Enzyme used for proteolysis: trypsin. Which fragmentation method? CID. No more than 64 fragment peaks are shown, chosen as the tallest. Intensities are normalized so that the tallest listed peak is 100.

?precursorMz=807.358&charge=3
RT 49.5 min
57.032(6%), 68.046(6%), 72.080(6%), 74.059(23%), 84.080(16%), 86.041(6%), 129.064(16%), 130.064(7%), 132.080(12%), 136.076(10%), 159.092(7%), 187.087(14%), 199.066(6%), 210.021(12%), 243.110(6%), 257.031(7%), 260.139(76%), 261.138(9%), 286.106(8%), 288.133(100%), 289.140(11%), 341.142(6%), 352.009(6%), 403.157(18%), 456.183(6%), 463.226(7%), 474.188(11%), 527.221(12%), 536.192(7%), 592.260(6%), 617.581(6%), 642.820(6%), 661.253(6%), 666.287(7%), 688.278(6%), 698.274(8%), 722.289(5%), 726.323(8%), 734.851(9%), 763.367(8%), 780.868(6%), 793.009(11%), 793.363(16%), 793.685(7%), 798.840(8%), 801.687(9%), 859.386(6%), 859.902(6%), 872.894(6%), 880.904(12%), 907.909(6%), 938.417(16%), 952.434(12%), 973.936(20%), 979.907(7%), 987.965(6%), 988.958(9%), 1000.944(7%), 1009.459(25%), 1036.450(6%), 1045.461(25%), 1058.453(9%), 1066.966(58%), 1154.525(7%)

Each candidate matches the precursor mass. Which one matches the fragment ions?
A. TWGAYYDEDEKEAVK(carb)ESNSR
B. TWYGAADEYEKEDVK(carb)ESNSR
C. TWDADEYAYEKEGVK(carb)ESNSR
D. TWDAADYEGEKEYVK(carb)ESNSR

D: TWDAADYEGEKEYVK(carb)ESNSR. Matched b and y ions stand at 5 for A, 5 for B, 9 for C and 11 for D.

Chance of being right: 85%
Peak annotations: V immonium at 72.080, a(1) at 74.059, K-NH3 immonium at 84.080, Y immonium at 136.076, W immonium at 159.092, a(2) at 260.139, b(2) at 288.133, b(3) at 403.157, b(4)-H2O at 456.183, y(4) at 463.226, b(5)-H2O at 527.221, y(5) at 592.260, y(12)²⁺ at 734.851, y(6) at 763.367, prec-NH3³⁺ at 801.687, y(14)²⁺ at 880.904, y(15)²⁺ at 938.417, y(16)²⁺ at 973.936, y(17)-NH3²⁺ at 1000.944, y(17)²⁺ at 1009.459, y(18)-NH3²⁺ at 1058.453, y(18)²⁺ at 1066.966